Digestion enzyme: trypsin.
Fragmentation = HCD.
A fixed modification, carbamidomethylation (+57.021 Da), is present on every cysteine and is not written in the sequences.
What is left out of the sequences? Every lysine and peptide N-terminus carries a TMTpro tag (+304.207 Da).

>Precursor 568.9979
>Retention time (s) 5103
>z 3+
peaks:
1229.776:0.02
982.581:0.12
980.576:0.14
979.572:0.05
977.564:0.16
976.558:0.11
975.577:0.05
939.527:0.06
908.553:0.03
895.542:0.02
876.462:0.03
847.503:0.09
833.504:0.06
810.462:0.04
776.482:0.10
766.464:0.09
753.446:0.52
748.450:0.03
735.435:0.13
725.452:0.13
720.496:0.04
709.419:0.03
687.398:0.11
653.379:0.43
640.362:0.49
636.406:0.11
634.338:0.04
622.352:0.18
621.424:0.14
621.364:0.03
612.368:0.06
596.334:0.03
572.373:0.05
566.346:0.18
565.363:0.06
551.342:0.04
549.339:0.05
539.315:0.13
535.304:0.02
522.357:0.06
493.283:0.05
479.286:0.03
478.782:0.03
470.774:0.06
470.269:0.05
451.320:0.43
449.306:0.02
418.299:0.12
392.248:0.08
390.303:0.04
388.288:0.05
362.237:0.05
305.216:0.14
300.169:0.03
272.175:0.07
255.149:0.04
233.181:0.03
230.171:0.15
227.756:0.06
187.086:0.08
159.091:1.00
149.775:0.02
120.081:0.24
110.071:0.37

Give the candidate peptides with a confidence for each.
SFTIWLSDK
Confidence: near certain

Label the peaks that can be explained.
[(120.081, "immonium F"), (159.091, "immonium W"), (272.175, "internal IW-CO"), (300.169, "internal IW"), (305.216, "whole tag"), (392.248, "b1"), (451.320, "y1"), (539.315, "b2"), (566.346, "y2"), (612.368, "a3"), (622.352, "b3-H2O"), (640.362, "b3"), (653.379, "y3"), (725.452, "a4"), (735.435, "b4-H2O"), (748.450, "y4-H2O"), (753.446, "b4"), (766.464, "y4"), (939.527, "b5")]